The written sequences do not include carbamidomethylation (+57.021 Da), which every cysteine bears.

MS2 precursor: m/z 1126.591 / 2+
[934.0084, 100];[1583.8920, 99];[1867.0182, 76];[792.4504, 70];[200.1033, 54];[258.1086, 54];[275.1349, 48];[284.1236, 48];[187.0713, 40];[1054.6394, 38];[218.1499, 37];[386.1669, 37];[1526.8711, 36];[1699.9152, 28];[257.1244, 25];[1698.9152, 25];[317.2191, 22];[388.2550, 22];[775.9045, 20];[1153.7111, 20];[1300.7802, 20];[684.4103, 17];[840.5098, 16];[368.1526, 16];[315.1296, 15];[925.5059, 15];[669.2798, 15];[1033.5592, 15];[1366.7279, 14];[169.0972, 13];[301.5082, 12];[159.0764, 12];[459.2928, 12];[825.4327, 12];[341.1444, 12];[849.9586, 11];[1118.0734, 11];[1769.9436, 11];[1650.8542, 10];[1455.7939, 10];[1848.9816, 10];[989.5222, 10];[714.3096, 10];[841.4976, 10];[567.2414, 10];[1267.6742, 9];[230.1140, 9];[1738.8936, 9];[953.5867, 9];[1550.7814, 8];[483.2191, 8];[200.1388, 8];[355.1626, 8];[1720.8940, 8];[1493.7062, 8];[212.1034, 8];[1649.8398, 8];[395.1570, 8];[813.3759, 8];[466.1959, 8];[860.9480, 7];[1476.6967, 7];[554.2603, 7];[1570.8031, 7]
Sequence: ADAQPADGPEFVTLRGPAAAVAK
Confidence: 0.99
Chemical formula: C99H158N28O32 | Calculated monoisotopic mass: 2251.1597 Da | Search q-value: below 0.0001 | Protein: Multifunctional oxoglutarate decarboxylase/oxoglutarate dehydrogenase thiamine pyrophosphate-binding subunit/dihydrolipoyllysine-residue succinyltransferase subunit (OGH68_24680, A0ABY6IBF5) | Residues: 134-156 | Organism: Streptomyces peucetius | Observed mass: 2251.167 Da
Peak assignments:
- a2, 159.08
- internal PA, 169.10
- b2, 187.07
- internal AQ, 200.10
- y2-H2O, 200.14
- y2, 218.15
- a3, 230.11
- b3, 258.11
- internal PAD, 284.12
- internal DAQ, 315.13
- y3, 317.22
- internal PADG, 341.14
- b4-H2O, 368.15
- b4, 386.17
- y4, 388.26
- y5, 459.29
- b5-NH3, 466.20
- b5, 483.22
- b6, 554.26
- internal PADGPE, 567.24
- b7, 669.28
- y8, 684.41
- y16 2+, 792.45
- y9, 840.51
- y17 2+, 849.96
- y19-NH3 2+, 925.51
- y19 2+, 934.01
- y10, 953.59
- y20-NH3 2+, 989.52
- y21 2+, 1033.56
- y11, 1054.64
- prec-NH3 2+, 1118.07
- y12, 1153.71
- y13, 1300.78
- y15, 1526.87
- b15-H2O, 1550.78
- y16, 1583.89
- y17, 1698.92
- y17 13C, 1699.92
- y18, 1769.94
- y19-H2O, 1848.98
- y19, 1867.02

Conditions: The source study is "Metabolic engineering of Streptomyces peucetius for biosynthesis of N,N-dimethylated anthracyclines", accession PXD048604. Biological source: Streptomyces peucetius subsp. caesius. Digest: trypsin. Mass spectrometer Q Exactive HF, fragmentation HCD.